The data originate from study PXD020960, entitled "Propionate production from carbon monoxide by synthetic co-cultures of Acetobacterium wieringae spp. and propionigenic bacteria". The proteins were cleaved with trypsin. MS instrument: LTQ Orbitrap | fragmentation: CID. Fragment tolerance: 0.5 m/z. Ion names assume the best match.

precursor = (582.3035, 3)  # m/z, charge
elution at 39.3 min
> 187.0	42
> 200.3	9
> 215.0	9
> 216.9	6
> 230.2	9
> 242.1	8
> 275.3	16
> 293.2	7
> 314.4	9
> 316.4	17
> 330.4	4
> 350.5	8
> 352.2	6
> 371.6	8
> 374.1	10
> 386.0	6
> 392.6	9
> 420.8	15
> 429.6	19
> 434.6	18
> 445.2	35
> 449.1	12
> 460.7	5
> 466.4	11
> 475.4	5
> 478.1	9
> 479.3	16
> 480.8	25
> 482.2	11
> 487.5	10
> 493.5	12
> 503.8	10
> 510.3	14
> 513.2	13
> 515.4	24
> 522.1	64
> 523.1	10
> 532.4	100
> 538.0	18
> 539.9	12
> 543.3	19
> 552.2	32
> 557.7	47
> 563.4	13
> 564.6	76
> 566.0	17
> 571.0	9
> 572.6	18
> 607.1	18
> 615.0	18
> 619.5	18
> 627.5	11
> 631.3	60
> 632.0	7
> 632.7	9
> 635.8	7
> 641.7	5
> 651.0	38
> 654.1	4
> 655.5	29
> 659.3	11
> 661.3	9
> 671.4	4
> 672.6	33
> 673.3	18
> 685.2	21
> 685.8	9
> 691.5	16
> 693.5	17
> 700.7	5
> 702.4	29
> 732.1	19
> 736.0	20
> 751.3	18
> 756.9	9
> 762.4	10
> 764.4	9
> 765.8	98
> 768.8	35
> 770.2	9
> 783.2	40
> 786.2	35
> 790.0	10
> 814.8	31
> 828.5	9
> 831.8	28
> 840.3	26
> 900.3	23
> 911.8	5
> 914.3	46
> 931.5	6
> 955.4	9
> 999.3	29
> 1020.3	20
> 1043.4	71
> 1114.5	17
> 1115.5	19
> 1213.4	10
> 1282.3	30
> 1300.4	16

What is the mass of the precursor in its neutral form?
1743.889 Da [(m/z − 1.00728) × 3].

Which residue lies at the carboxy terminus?
K, that is, lysine.

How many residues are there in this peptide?
The peptide is 16 residues long.

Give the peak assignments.
- a2+, 187.0
- b2+, 215.0
- y2+, 275.3
- y6++, 316.4
- y4+, 445.2
- b9++, 522.1
- y5+, 532.4
- b10++, 557.7
- y6+, 631.3
- b12-H2O++, 641.7
- b12++, 651.0
- b6+, 673.3
- b13-H2O++, 691.5
- b13++, 700.7
- y7+, 702.4
- b14++, 736.0
- y14++, 765.8
- b7+, 786.2
- b8+, 914.3
- b9+, 1043.4
- b10+, 1114.5
- b11+, 1213.4
- b12+, 1300.4

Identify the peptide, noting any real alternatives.
TIDVDELQEAVSVAQK (almost certain, 99%)